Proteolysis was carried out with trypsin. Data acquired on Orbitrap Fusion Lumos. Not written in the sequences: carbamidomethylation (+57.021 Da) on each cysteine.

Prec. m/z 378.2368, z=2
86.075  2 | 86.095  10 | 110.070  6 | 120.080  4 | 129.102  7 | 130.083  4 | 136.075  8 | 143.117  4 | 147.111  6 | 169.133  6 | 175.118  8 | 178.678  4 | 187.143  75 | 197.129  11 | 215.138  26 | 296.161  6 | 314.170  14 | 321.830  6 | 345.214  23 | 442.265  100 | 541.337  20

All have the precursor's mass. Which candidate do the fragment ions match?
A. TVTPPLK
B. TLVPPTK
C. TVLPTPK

Choice B, TLVPPTK.

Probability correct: 0.95
Labelled peaks:
  442.265 y4
  187.143 a2
  215.138 b2
  345.214 y3
  541.337 y5
  197.129 b2-H2O
  86.095 immonium L/I
  129.102 y1-H2O
  147.111 y1
  296.161 PPT internal